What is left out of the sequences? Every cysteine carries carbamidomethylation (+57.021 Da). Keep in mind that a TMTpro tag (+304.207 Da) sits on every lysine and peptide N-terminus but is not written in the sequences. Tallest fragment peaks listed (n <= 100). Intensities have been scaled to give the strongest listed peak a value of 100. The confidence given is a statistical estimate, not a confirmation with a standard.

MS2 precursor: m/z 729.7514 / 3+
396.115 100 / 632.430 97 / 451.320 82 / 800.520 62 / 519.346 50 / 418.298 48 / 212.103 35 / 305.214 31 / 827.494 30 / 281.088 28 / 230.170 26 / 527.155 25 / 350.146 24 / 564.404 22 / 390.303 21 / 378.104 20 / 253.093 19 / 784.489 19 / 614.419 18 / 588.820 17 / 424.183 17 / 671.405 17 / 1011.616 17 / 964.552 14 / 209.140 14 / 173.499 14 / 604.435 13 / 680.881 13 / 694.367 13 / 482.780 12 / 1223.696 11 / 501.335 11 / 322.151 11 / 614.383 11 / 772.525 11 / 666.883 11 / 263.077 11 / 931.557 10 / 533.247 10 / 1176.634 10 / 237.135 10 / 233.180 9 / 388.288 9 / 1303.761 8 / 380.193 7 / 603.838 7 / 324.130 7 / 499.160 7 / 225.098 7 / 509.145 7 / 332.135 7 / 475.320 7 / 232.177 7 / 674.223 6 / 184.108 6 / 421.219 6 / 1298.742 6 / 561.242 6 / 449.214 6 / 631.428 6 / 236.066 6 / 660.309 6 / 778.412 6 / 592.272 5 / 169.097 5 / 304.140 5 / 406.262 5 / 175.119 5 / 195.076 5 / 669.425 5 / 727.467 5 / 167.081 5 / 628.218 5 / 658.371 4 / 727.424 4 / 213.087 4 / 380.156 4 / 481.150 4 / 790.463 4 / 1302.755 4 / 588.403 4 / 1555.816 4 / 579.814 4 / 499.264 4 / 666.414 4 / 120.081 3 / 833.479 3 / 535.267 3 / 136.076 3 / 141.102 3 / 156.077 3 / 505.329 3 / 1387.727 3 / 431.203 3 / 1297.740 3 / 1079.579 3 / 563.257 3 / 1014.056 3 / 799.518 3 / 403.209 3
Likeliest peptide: ITLPAPNPDHVGGYK (0.99)
Calculated monoisotopic mass: 2186.2345 Da
Intensity explained: 61%
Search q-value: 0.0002
Protein match: Electrogenic aspartate/glutamate antiporter SLC25A13, mitochondrial (Slc25a13, F1LZW6)
Position in protein: 628-642
Species: Rattus norvegicus
Order taken from the database: P4-A5, P6-N7, V11-G12
Peak labels:
ion	m/z
y1	451.320
y2	614.383
y3	671.405
y5	827.494
y6	964.552
y6(2+)	482.780
y7	1079.579
y8	1176.634
y8(2+)	588.820
y10	1387.727
y10(2+)	694.367
y12	1555.816
y12(2+)	778.412
b1	418.298
b2	519.346
b3	632.430
b5	800.520
b7	1011.616
b9	1223.696
b10(2+)	680.881
y8-18(2+)	579.814
b2-18	501.335
b3-18	614.419
a1	390.303
a3	604.435
a5	772.525
internal PA-28	141.102
internal PA	169.097
internal PN-28	184.108
internal HV-28	209.140
internal PN	212.103
internal PD	213.087
internal DH-28	225.098
internal HV	237.135
internal DH	253.093
internal PDH	350.146
internal PAPN	380.193
internal PNPD	424.183
internal PDHV	449.214
internal PNPDH	561.242
internal PDHVGG	563.257
internal PAPNPD	592.272
internal PNPDHV	660.309
Y immonium	136.076
whole tag	305.214

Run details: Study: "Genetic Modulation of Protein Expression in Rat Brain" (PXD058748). Species of origin: Rattus norvegicus. The sample: material: whole brain. Enzyme used for proteolysis: trypsin. Data were collected with HCD fragmentation on Orbitrap Fusion.